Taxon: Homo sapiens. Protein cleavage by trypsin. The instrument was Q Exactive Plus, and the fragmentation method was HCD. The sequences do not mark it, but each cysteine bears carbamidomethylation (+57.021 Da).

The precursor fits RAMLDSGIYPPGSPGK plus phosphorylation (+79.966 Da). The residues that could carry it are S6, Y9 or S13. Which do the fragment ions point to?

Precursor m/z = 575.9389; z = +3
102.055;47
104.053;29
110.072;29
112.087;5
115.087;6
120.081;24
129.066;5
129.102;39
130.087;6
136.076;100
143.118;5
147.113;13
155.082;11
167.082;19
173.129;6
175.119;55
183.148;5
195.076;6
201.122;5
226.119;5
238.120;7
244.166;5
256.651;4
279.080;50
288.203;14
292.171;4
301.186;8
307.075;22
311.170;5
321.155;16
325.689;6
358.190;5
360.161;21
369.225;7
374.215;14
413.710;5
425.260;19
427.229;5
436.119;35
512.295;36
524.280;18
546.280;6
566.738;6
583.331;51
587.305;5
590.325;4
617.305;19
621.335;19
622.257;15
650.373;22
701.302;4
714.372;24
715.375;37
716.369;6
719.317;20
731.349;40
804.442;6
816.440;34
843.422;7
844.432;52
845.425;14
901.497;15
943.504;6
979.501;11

With the modification at S13, the peptide reads RAMLDSGIYPPGS(ph)PGK. S13 fits y7²⁺ at 360.161, y6 at 622.257 and y7 at 719.317; the alternative, Y9, fails to. The evidence from y7²⁺ at 360.161, b7 at 731.349 and b8 at 844.432 fits S13 and not S6.

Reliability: firm, 98%
Ion assignments:
104.053,immonium M
112.087,immonium R-NH3
129.102,y1-H2O
130.087,y1-NH3
136.076,immonium Y
147.113,y1
301.186,y3
311.170,y7-H3PO4²⁺
360.161,y7²⁺
413.710,b8-H2O²⁺
427.229,y5-H3PO4
524.280,y6-H3PO4
587.305,b5
621.335,y7-H3PO4
622.257,y6
701.302,y7-H2O
719.317,y7
731.349,b7
816.440,a8
844.432,b8